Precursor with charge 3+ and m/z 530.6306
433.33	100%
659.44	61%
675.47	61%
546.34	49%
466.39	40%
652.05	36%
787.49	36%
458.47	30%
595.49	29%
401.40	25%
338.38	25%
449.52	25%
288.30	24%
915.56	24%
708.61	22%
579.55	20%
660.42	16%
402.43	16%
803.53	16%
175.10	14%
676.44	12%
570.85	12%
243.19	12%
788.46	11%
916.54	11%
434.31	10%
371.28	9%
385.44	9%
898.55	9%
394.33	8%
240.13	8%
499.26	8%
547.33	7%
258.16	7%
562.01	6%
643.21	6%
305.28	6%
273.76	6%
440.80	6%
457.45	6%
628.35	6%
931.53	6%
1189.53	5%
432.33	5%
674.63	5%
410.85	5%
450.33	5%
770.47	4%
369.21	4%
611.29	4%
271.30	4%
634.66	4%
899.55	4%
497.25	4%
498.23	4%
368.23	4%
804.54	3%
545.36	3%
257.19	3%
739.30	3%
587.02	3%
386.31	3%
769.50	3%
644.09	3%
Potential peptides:
* [+304.2054]-QLEQQEEILR, 0.99
Mods: an iTRAQ 8-plex tag on the N-terminus
Chemical formula: C61[13C]7H116N19[15N]O23
Matched intensity: 82%
Bond coverage: 8 of 9
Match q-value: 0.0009
Order taken from the database: none
Interpreted peaks:
- y1, 175.10
- y2-NH3, 271.30
- y2, 288.30
- b3(2+), 338.38
- y6-H2O(2+), 385.44
- y6(2+), 394.33
- y3, 401.40
- b1, 433.33
- b1 M+1, 434.31
- y7-H2O(2+), 449.52
- b5-H2O(2+), 457.45
- y7(2+), 458.47
- b5(2+), 466.39
- b2, 546.34
- b2 M+1, 547.33
- y9(2+), 579.55
- b7(2+), 595.49
- b8(2+), 652.05
- y5, 659.44
- y5 M+1, 660.42
- b3, 675.47
- b3 M+1, 676.44
- b9(2+), 708.61
- y6-H2O, 769.50
- y6-NH3, 770.47
- y6, 787.49
- y6 M+1, 788.46
- b4, 803.53
- b4 M+1, 804.54
- y7-NH3, 898.55
- y7-NH3 M+1, 899.55
- y7, 915.56
- y7 M+1, 916.54
- b5, 931.53
- b7, 1189.53

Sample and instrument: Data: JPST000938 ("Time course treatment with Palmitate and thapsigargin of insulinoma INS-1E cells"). Species sampled: Rattus rattus. Proteins were digested with trypsin. Spectra were recorded on LTQ Orbitrap Velos using CID fragmentation. Expect fragment mass errors of up to 0.5 m/z.